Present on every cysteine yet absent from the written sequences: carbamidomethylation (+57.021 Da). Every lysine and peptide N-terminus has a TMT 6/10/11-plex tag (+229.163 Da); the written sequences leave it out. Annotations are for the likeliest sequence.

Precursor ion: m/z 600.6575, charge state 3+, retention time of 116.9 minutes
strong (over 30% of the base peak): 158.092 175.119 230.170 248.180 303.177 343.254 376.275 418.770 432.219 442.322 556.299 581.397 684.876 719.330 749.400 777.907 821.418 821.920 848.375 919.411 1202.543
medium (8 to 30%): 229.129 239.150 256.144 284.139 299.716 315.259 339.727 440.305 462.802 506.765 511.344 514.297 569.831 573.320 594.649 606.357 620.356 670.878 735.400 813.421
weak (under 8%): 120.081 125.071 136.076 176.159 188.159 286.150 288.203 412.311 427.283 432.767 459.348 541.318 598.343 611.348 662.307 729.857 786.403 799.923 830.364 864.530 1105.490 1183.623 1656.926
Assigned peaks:
175.119 → y1 +R
303.177 → y3 +GA
432.219 → y4 +E
662.307 → y6 +TE
719.330 → y7 +G
848.375 → y8 +E
919.411 → y9 +A
1105.490 → y10 +W
1202.543 → y11 +P
343.254 → b1 +I
442.322 → b2 +V
299.716 → b3++ +R
541.318 → b7++
569.831 → b8++ +G
620.356 → b9++ +T
684.876 → b10++ +E
749.400 → b11++ +E
777.907 → b12++ +G
813.421 → b13++ +A
158.092 → y1-NH3
229.129 → y2-NH3
286.150 → y3-NH3
830.364 → y8-H2O
581.397 → b3-NH3
339.727 → b4-NH3++
864.530 → b5-NH3
432.767 → b5-NH3++
611.348 → b9-H2O++
315.259 → a1
594.649 → precursor-H2O+++
256.144 → internal PW-CO
284.139 → internal PW
230.170 → tag ion
Best candidate: IVRPWAEGTEEGAR, probability 0.99
Theoretical neutral mass: 1798.9529 Da | Error: -1.2 ppm | Cleavages seen: 13 of 13 | Residues the ladder does not order: none

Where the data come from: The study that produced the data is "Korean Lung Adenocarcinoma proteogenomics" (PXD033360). This sample is of Homo sapiens origin. Sample conditions: material: lung tissue; clinical group: never-smoker lung adenocarcinoma without EGFR or ALK alteration; extract: tryptic peptides, high-pH reversed-phase fraction, global proteome; fraction: 21. Proteolysis was carried out with trypsin. Spectra were acquired by HCD fragmentation; the instrument was Q Exactive.